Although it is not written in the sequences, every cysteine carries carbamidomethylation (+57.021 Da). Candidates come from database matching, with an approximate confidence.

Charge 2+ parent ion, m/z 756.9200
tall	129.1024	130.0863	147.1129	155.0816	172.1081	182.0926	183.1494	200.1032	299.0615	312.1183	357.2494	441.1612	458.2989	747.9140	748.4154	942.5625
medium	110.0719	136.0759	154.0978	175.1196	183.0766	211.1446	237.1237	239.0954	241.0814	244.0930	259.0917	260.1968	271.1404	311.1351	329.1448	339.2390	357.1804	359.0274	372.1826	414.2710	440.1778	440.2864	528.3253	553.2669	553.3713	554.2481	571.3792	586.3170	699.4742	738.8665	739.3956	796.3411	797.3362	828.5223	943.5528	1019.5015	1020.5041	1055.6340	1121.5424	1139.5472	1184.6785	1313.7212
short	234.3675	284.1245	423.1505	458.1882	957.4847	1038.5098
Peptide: QAEELNEKLTPLK - high
Calculated monoisotopic mass: 1511.8195 Da
Bonds covered: 11 of 12
Observed mass: 1511.825 Da
Fragment annotation: 357.2494 (y3); 147.1129 (y1); 129.1024 (y1-H2O); 172.1081 (a2); 748.4154 (precursor-H2O++ M+1); 130.0863 (y1-NH3); 458.2989 (y4); 183.1494 (internal PL-CO); 312.1183 (b3-NH3); 200.1032 (b2); 942.5625 (y8); 747.9140 (precursor-H2O++); 441.1612 (b4-NH3); 182.0926 (b2-H2O); 183.0766 (b2-NH3); 260.1968 (y2); 259.0917 (internal EE); 241.0814 (internal EE-H2O); 211.1446 (internal PL); 329.1448 (b3); 797.3362 (b7-NH3); 440.1778 (b4-H2O); 311.1351 (b3-H2O); 1184.6785 (y10); 1055.6340 (y9); 699.4742 (y6); 554.2481 (b5-NH3); 1139.5472 (b10-NH3); 1313.7212 (y11); 571.3792 (y5); 244.0930 (internal NE); 828.5223 (y7); 553.2669 (b5-H2O); 553.3713 (y5-H2O); 528.3253 (y9++); 796.3411 (b7-H2O); 339.2390 (y3-H2O); 440.2864 (y4-H2O); 1038.5098 (b9-NH3); 458.1882 (b4)

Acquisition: Source organism: Homo sapiens. Recorded for this sample: material: lung tissue; clinical group: adjacent non-tumor lung; method: label-free LC-MS/MS, Q Exactive, basic reversed-phase fractionation; fraction: bRPLC fraction 08. Proteins were proteolysed with trypsin. Fragmentation = HCD.